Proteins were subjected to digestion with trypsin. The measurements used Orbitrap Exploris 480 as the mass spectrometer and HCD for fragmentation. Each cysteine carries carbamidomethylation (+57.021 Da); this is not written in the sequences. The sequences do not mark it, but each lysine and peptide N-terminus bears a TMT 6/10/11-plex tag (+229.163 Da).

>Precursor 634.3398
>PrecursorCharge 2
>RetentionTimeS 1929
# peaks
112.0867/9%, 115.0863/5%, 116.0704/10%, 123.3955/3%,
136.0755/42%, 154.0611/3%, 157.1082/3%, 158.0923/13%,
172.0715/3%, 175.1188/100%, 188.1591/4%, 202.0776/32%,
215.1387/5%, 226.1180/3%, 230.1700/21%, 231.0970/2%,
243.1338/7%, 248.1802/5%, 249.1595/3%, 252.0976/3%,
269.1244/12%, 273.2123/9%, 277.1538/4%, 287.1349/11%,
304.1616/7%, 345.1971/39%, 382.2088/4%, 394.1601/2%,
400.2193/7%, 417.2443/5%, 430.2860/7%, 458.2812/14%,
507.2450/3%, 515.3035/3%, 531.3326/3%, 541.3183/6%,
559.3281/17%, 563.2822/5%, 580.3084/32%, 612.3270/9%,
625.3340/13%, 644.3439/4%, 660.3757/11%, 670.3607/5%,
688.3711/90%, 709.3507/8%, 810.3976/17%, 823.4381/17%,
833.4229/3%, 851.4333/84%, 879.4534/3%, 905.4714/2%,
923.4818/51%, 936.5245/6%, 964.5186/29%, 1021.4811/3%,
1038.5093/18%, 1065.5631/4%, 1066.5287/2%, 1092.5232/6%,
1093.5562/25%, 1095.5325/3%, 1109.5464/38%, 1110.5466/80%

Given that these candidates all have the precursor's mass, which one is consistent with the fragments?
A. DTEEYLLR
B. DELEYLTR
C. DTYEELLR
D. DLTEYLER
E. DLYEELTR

DLTEYLER, option D. Series b and y, matched ions: 4 for A, 4 for B, 4 for C, 14 for D and 6 for E.

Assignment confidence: very strong
Assignments: 175.1188: y1 +R; 304.1616: y2 +E; 417.2443: y3 +L; 580.3084: y4 +Y; 709.3507: y5 +E; 810.3976: y6 +T; 923.4818: y7 +L; 345.1971: b1 +D; 458.2812: b2 +L; 559.3281: b3 +T; 688.3711: b4 +E; 851.4333: b5 +Y; 964.5186: b6 +L; 1093.5562: b7 +E; 157.1082: y1-H2O; 158.0923: y1-NH3; 287.1349: y2-NH3; 400.2193: y3-NH3; 563.2822: y4-NH3; 905.4714: y7-H2O; 541.3183: b3-H2O; 670.3607: b4-H2O; 833.4229: b5-H2O; 430.2860: a2; 531.3326: a3; 660.3757: a4; 823.4381: a5; 936.5245: a6; 1065.5631: a7; 625.3340: precursor-H2O^2; 215.1387: internal-LT; 231.0970: internal-TE; 243.1338: internal-LE; 249.1595: internal-YL-CO; 277.1538: internal-YL; 394.1601: internal-TEY; 507.2450: internal-LTEY; 112.0867: R-NH3 immonium; 136.0755: Y immonium; 230.1700: tag ion